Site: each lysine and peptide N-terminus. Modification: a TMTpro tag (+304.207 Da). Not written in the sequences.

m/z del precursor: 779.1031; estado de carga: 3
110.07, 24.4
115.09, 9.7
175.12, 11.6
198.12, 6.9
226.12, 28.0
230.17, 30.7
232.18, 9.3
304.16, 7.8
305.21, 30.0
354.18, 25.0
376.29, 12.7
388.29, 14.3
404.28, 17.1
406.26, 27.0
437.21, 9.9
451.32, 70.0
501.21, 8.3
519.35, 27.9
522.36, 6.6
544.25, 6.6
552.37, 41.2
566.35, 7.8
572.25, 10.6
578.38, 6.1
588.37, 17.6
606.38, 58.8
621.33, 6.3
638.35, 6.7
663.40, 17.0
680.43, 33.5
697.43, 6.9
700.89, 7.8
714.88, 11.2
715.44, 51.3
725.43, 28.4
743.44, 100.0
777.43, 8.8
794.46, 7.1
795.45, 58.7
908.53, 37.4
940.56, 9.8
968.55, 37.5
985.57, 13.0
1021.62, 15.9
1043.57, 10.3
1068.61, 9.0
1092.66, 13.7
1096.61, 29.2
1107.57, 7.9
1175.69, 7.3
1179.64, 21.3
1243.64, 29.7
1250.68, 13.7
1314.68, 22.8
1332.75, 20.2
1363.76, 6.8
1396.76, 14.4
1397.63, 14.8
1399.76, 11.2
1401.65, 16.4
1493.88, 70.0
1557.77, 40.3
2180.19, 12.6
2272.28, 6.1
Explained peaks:
451.32 → y1 +K
552.37 → y2 +T
680.43 → y3 +Q
795.45 → y4 +D
908.53 → y5 +L
1021.62 → y6 +L
1092.66 → y7 +A
406.26 → b1 +T
519.35 → b2 +L
606.38 → b3 +S
743.44 → b4 +H
968.55 → b6 +PQ
1096.61 → b7 +Q
1243.64 → b8 +M[Oxidation]
1314.68 → b9 +A
663.40 → y3-NH3
1175.69 → y8-CH4SO
588.37 → b3-H2O
725.43 → b4-H2O
1179.64 → b8-CH4SO
1250.68 → b9-CH4SO
1363.76 → b10-CH4SO
578.38 → a3
715.44 → a4
940.56 → a6
1068.61 → a7
198.12 → internal PQ-CO
226.12 → internal PQ
354.18 → internal PQQ
501.21 → internal PQQM[Oxidation]
572.25 → internal PQQM[Oxidation]A
110.07 → imm. H
305.21 → intact tag
Sequence: TLSHPQQM[Oxidation]ALLDQTK, firm
Modifications: oxidation on M8 | Elemental formula: C89[13C]14H173N23[15N]4O31S | Error: +0.5 ppm | Bond coverage: 13 of 14 | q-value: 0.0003 | Species: Mus musculus | Precursor neutral mass: 2334.287 Da

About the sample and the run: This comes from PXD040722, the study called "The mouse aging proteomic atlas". Species sampled: Mus musculus. The sample: strain: C57BL/6J; genotype: wild type; mixed in run: ages 6, 15, 24 and 30 months. Digestion of the proteins employed trypsin. MS used: Orbitrap Fusion Lumos.